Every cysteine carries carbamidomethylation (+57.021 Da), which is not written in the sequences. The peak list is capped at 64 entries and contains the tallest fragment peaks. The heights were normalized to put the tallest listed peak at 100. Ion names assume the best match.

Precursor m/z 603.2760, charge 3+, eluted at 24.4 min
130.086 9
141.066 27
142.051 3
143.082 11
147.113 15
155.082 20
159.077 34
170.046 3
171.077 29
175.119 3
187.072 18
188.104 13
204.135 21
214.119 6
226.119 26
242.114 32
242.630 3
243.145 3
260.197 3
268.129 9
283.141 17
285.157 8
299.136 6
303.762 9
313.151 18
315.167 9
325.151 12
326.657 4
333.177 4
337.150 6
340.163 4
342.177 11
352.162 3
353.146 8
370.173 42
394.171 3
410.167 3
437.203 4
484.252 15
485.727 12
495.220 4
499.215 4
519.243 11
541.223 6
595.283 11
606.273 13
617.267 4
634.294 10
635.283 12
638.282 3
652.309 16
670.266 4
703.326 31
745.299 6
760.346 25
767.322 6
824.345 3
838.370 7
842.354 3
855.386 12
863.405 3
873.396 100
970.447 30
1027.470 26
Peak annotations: 147.113: y1 +K | 204.135: y2 +G | 333.177: y3 +E | 519.243: y5 +GE | 606.273: y6 +S | 703.326: y7 +P | 760.346: y8 +G | 873.396: y9 +P(ox) | 437.203: y9++ | 970.447: y10 +P | 485.727: y10++ | 1027.470: y11 +G | 187.072: b2 +GE | 499.215: b6 | 838.370: b10 | 130.086: y1-NH3 | 315.167: y3-H2O | 855.386: y9-H2O | 410.167: b5-H2O | 635.283: b8-H2O | 159.077: a2 | 143.082: internal AA | 155.082: internal GP | 171.077: internal P(ox)G | 226.119: internal PQ | 242.114: internal P(ox)GA | 268.129: internal GPP(ox) | 283.141: internal GPQ | 299.136: internal GPSG | 313.151: internal P(ox)GAA | 325.151: internal GPP(ox)G | 340.163: internal GPQG | 370.173: internal P(ox)GAAG | 541.223: internal P(ox)GPSGE
Sequence: GEP(ox)GAAGPQGPP(ox)GPSGEEGK (70%); other (30%)
Measured neutral mass: 1806.806 Da

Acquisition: The sample is from Equus caballus. Conditions of this sample: material: dental pulp of cheek tooth; extract: guanidine hydrochloride extract. Enzyme used for proteolysis: trypsin. Which instrument? Q Exactive HF.